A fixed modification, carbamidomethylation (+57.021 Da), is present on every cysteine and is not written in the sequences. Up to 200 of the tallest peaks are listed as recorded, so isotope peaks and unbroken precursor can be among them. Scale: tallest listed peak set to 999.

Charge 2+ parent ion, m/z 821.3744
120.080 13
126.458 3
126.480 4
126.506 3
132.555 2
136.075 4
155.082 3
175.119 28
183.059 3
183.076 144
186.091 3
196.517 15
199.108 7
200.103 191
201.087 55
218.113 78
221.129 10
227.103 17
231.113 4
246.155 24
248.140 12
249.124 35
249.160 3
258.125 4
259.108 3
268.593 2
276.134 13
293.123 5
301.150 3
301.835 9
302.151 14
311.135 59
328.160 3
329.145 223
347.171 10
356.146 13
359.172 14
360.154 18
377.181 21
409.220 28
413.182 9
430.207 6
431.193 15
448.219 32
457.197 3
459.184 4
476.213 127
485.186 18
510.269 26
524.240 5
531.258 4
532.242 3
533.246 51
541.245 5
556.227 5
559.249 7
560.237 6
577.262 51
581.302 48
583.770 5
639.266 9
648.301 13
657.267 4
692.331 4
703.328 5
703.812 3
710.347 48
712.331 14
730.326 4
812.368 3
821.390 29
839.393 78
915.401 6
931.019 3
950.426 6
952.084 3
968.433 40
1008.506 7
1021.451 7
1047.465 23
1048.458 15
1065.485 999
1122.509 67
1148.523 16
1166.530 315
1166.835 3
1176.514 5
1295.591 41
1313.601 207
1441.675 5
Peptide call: (+42.01)-SAQFTPEEEATYAR
Match confidence: 99%
Formula: C71H104N18O27
Calculated monoisotopic mass: 1640.7318 Da
Mass error: +1.5 ppm
Share of listed intensity explained: 89%
Backbone bonds with an ion: 12 of 13
Organism: Sordaria macrospora
Marked peaks: y9 at 1065.485, y10 at 1166.530, b3 at 329.145, y11 at 1313.601, int(AQ) at 200.103, b2-H2O at 183.076, b4 at 476.213, y7 at 839.393, b3-H2O at 311.135, b2 at 201.087, y9²⁺ at 533.246, b5 at 577.262, y6 at 710.347, y5 at 581.302, y11-H2O at 1295.591, y8 at 968.433, int(FT) at 249.124, a4 at 448.219, y1 at 175.119, y3 at 409.220, y4 at 510.269, y2 at 246.155, y9-H2O at 1047.465, int(QFT) at 377.181, int(PEEE) at 485.186, int(PE) at 227.103, y10-H2O at 1148.523, y12-H2O²⁺ at 712.331, int(QFT-H2O) at 359.172, y11-H2O²⁺ at 648.301, imm F at 120.080, int(QF) at 276.134, int(PEE) at 356.146, int(QF-CO) at 248.140, int(FT-CO) at 221.129, int(AQF) at 347.171, int(TP) at 199.108, b5-H2O at 559.249, b5-NH3 at 560.237, y8-H2O at 950.426, int(PEEEA) at 556.227, y10²⁺ at 583.770, y9-H2O²⁺ at 524.240, int(FT-H2O) at 231.113, b4-NH3 at 459.184, imm Y at 136.075, y6-H2O at 692.331, precursor-H2O²⁺ at 812.368, a3 at 301.150

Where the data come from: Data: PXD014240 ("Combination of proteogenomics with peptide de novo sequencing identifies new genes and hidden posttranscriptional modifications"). organism=Sordaria macrospora. Sample conditions: strain: R19027 (wild type); genotype: wild type; genome: PRJNA391581; material: mycelium; time: 7 days; medium: BMM liquid medium; method: trypsin digestion, pH 8. Proteolysis: trypsin.